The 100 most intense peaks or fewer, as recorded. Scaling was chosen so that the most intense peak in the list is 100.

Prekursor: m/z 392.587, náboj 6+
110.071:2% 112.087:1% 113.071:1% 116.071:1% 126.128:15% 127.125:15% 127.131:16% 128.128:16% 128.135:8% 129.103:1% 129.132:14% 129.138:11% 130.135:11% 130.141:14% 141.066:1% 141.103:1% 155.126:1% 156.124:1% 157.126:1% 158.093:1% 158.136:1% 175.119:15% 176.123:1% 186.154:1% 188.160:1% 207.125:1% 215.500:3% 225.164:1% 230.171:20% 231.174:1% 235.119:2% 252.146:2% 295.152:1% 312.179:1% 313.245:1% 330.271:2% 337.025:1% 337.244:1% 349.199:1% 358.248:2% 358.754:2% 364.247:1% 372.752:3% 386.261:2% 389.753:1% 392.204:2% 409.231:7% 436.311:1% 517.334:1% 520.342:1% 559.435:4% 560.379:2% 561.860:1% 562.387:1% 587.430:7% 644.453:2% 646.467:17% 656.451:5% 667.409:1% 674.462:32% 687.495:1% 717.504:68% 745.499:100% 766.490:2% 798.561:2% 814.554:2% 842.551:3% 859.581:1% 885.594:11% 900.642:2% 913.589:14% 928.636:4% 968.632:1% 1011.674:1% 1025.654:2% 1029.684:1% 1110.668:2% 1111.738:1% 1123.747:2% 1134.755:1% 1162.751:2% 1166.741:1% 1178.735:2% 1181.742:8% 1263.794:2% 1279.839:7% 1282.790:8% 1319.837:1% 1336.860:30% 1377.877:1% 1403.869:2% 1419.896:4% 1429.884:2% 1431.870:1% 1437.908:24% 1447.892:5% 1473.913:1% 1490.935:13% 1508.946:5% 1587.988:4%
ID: [TMT6plex]-K[TMT6plex]SAPATGGVK[TMT6plex]K[TMT6plex]PHR
Estimated confidence: 0.99
Other contenders: none found
Modified residues: a TMT 6/10/11-plex tag on the N-terminus, a TMT 6/10/11-plex tag on K1, a TMT 6/10/11-plex tag on K10 and a TMT 6/10/11-plex tag on K11
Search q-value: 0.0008
Precursor neutral mass: 2349.478 Da
Peaks accounted for:
ion	m/z
H immonium	110.071
R-NH3 immonium	112.087
reporter	126.128
reporter	127.125
reporter	127.131
reporter	128.128
reporter	128.135
reporter	129.132
reporter	129.138
reporter	130.135
reporter	130.141
y1-NH3+	158.093
y1+	175.119
y1+ isotope	176.123
int. PH-CO	207.125
cleaved tag	230.171
cleaved tag isotope	231.174
int. PH	235.119
y2-NH3+	295.152
y2+	312.179
b3-H2O++	364.247
parent-NH3^6	389.753
y3+	409.231
a1+	559.435
b1+	587.430
a2+	646.467
b2-H2O+	656.451
b2+	674.462
a3+	717.504
b3+	745.499
y4+	766.490
a4+	814.554
b4+	842.551
a5+	885.594
b5+	913.589
b8-H2O+	1110.668
y5+	1123.747
y7+	1279.839
y8-NH3+	1319.837
y8+	1336.860
y9-H2O+	1419.896
y9+	1437.908
y10-H2O+	1490.935
y10+	1508.946
y11-H2O+	1587.988

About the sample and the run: This one is from Homo sapiens. Sample details: strain: iPSC line with NKX2-1 GFP and SFTPC tdTomato reporters; material: iPSC-derived alveolar epithelial type 2 cells; genotype: doxycycline-inducible KRAS G12D in AAVS1; extract: whole proteome; tmt mix: doxycycline vs vehicle. Proteins were digested with trypsin. Tandem mass spectra were obtained on Q Exactive HF-X. Processing: isotope clusters collapsed and converted to charge 1; other peaks left as measured.